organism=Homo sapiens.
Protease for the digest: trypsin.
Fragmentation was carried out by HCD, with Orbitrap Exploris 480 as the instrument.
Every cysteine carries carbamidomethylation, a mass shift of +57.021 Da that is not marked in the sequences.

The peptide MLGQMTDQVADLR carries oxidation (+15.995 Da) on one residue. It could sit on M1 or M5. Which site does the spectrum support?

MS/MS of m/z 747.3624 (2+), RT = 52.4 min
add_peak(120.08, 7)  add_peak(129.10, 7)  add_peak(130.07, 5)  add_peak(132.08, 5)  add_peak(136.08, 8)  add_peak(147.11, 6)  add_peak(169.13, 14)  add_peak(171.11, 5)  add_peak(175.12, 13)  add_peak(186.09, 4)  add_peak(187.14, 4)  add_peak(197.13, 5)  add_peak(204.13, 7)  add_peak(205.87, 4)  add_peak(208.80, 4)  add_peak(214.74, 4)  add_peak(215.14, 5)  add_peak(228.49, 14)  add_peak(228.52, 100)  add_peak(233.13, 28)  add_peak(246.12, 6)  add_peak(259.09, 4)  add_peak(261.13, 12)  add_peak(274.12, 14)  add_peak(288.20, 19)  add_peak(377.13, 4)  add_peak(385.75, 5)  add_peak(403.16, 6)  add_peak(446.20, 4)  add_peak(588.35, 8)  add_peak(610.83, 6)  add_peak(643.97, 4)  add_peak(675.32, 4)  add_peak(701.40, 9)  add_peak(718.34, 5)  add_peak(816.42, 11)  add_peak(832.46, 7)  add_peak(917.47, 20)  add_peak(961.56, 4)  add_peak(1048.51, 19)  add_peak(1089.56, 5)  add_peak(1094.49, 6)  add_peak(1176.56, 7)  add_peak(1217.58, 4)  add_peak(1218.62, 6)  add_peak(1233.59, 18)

The ion evidence from b(2) at 261.13, y(9) at 1048.51 and y(11) at 1233.59 matches a modified M1 and not a modification on M5. M(ox)LGQMTDQVADLR, modified at M1.

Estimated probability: 99%
Peak assignments: 175.12 y(1) | 197.13 b(2)-64 | 233.13 a(2) | 261.13 b(2) | 288.20 y(2) | 446.20 b(4) | 701.40 y(6) | 816.42 y(7) | 917.47 y(8) | 1048.51 y(9) | 1176.56 y(10) | 1233.59 y(11)